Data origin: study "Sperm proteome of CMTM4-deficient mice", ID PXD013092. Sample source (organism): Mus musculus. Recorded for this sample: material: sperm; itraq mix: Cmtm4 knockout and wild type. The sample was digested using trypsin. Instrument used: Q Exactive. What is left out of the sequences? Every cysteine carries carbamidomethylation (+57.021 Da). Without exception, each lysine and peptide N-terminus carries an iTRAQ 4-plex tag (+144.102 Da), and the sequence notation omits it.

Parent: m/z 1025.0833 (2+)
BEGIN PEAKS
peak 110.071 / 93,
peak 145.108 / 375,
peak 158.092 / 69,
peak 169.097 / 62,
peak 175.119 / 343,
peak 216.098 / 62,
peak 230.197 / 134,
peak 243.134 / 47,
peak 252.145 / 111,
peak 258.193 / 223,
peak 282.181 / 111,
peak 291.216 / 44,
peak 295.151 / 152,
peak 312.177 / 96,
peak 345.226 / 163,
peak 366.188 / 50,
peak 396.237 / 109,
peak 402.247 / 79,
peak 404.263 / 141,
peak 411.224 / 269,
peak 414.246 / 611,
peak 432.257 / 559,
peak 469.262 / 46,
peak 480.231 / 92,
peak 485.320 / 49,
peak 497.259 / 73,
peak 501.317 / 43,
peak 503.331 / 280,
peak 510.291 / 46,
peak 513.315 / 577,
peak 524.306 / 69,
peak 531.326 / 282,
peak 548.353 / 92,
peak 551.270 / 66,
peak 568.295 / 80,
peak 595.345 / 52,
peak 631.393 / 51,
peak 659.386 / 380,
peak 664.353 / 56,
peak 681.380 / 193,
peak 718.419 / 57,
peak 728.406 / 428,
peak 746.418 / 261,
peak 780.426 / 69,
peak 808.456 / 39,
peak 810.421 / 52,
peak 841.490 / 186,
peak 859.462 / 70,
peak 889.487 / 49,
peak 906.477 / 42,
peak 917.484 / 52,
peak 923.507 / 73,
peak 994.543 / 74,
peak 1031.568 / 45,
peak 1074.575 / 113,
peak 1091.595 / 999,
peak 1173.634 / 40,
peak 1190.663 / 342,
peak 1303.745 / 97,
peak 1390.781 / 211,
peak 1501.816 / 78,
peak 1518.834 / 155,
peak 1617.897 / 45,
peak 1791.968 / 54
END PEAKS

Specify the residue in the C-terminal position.
That is arginine (R).

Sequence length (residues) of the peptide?
18 amino acid residues.

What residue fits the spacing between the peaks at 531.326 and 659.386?
Taking the difference yields 128.060, in agreement with glutamine (Q), residue mass 128.059.

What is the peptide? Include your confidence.
ISSVQSIVPALEIANAHR
Certainty: 99%

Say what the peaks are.
Imm-H 110.07; cleaved tag 145.11; y1-NH3 158.09; PA internal 169.10; y1 175.12; QS internal 216.10; a1 230.20; LE internal 243.13; b1 258.19; PAL internal 282.18; y2-NH3 295.15; y2 312.18; b2 345.23; y3-NH3 366.19; a3 404.26; PALE internal 411.22; b3-H2O 414.25; b3 432.26; y4-NH3 480.23; y4 497.26; a4 503.33; b4-H2O 513.32; PALEI internal 524.31; b4 531.33; y5-NH3 551.27; y5 568.30; PALEIA internal 595.35; a5 631.39; b5 659.39; y6-NH3 664.35; y6 681.38; a6 718.42; b6-H2O 728.41; b6 746.42; y7 810.42; b7-H2O 841.49; y8-NH3 906.48; y8 923.51; y9 994.54; y10-NH3 1074.58; y10 1091.60; y11-NH3 1173.63; y11 1190.66; y12 1303.75; y13 1390.78; y14-NH3 1501.82; y14 1518.83; y15 1617.90; y17 1791.97

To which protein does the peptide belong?
60 kDa heat shock protein, mitochondrial (Hspd1, P63038), residues 251 to 268.